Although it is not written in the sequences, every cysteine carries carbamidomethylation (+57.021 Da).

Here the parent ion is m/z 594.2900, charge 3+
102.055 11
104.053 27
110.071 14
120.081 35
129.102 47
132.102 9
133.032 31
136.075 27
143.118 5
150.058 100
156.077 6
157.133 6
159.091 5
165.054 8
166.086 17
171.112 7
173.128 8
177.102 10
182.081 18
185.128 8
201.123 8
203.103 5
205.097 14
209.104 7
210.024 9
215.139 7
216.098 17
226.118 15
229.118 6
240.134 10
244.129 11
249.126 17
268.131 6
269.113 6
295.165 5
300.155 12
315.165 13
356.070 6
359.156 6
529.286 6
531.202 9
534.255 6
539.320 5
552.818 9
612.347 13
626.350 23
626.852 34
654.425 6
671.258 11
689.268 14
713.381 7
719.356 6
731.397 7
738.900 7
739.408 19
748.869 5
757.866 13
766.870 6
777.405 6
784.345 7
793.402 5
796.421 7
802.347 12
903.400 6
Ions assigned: {"y1": 150.06, "imm M": 104.05, "y2": 249.13, "b2-H2O": 226.12, "b7": 689.27, "b15-H2O^2": 757.87, "internal ELG": 300.16, "b8": 802.35, "imm E": 102.06, "b7-H2O": 671.26, "b2": 244.13, "b5": 531.20, "b8-H2O": 784.35, "b15^2": 766.87, "b9": 903.40, "b3": 359.16, "y7": 777.41}
Putative peptide: DKDGDGTITTKELGTVM 99%
Formula: C73H125N19O30S
Monoisotopic mass: 1779.8560 Da
Mass error: -4.4 ppm
Share of listed intensity explained: 34%
Cleavages seen: 9 of 16
Protein match: Calmodulin-1 (CALM1, P0DP23)
Protein positions: 21-37
Taxon: Homo sapiens
Precursor neutral mass: 1779.848 Da

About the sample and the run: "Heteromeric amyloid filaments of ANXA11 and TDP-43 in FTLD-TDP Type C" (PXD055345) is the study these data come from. Material from Homo sapiens was analysed. The sample: material: prefrontal cortex, sarkosyl-insoluble filament extract; clinical group: FTLD-TDP type C; extract: sarkosyl-insoluble, chymotrypsin digest; fraction: 1. Digestion of the proteins employed chymotrypsin. Measured on Q Exactive Plus (HCD).